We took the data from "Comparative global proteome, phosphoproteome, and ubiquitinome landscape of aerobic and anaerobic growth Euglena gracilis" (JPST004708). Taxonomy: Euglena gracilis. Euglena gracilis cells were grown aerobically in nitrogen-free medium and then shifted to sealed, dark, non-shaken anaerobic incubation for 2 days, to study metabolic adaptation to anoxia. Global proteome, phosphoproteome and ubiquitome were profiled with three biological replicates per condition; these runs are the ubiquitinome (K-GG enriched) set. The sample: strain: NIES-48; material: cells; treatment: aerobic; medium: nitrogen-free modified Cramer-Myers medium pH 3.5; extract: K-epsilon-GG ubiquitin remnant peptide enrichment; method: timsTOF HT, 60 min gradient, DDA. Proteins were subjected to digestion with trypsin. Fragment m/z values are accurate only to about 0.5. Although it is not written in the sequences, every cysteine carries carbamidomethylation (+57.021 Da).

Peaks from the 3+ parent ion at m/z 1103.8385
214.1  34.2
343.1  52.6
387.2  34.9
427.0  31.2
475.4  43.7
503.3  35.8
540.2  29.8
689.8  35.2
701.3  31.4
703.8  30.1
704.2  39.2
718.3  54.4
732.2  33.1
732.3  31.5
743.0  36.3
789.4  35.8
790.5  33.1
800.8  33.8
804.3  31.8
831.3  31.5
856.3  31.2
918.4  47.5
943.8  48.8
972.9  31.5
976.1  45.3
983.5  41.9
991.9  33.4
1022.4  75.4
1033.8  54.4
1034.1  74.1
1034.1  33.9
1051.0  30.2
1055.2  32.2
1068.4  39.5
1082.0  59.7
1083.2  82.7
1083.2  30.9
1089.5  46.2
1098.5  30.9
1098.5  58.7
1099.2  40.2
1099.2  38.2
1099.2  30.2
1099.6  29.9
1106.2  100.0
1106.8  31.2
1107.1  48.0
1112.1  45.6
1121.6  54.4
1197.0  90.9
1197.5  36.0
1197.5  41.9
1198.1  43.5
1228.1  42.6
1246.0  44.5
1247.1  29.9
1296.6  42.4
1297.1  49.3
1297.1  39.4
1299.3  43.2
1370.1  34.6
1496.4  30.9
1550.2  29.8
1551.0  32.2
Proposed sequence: VLDENFTVQYGTMTTTHSYTGDQM[Oxidation]ILDGR (0.85) or none of these (0.15)
Mods: oxidation on M24; Elemental formula: C141H217N37O51S2; Calculated monoisotopic mass: 3308.4966 Da; Mass error: -0.9 ppm; Explained intensity: 22%; Observed mass: 3308.494 Da; Residues whose order the peaks leave open: V1-N5, Q9-Y10, T12-T14, T15-Y19, T20-R29
Fragment ions:
y2-H2O: 214.1
y19^3+ or b6-NH3: 701.3
b6: 718.3
b14^2+: 800.8
y15^2+: 856.3
b8: 918.4
y18^2+: 1022.4
y19^2+: 1051.0
y10: 1121.6
y21^2+: 1197.0
y22^2+: 1246.0
y23^2+: 1296.6
y24^2+: 1370.1